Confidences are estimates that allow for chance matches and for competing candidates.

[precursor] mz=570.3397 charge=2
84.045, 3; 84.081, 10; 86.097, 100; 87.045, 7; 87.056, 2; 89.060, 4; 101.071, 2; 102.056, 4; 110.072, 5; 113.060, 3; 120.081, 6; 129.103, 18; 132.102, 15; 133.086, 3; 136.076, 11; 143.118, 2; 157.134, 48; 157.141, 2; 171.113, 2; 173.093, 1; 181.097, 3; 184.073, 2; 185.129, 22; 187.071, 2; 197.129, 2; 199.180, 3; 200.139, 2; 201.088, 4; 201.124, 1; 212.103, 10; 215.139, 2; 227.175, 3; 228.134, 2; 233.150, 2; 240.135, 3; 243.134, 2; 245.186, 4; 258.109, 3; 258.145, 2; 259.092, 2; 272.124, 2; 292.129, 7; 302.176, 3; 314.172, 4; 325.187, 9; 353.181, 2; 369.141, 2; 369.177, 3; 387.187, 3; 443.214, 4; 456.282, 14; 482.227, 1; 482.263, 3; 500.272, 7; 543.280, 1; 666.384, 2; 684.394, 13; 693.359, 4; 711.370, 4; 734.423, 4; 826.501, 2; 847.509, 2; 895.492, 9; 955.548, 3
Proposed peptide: ALEEKIPNIL (0.99)
Modifications: none | Formula: C52H90N12O16 | Mass error: +4.4 ppm | Matched intensity: 71% | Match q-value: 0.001 | Measured neutral mass: 1138.665 Da | Residues whose order the peaks leave open: A1-L2, K5-I6, P7-N8
What each peak is: 132.102: y_1 | 245.186: y_2 | 456.282: y_4 | 826.501: y_7 | 955.548: y_8 | 185.129: b_2 | 314.172: b_3 | 443.214: b_4 | 684.394: b_6 | 895.492: b_8 | 227.175: y_2-H2O | 666.384: b_6-H2O | 157.134: a_2 | 200.139: internal NI-CO | 212.103: internal PN | 215.139: internal LE-CO | 228.134: internal NI | 240.135: internal EK-H2O | 243.134: internal LE | 258.145: internal EK | 259.092: internal EE | 325.187: internal IPN | 369.177: internal EEK-H2O | 387.187: internal EEK | 500.272: internal LEEK | 84.045: immonium E-H2O | 84.081: immonium K-NH3 | 86.097: immonium L/I | 87.056: immonium N | 102.056: immonium E

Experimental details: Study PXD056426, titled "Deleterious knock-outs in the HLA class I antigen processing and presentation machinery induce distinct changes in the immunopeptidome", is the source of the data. Derived from Homo sapiens. Experimental condition: strain: HAP1; material: cultured cells; extract: HLA class I immunopeptides (W6/32 immunoprecipitation). Keep in mind that nobody digested this sample with a protease before measuring it. Mass spectrometer: Q Exactive HF. Fragmentation method: HCD.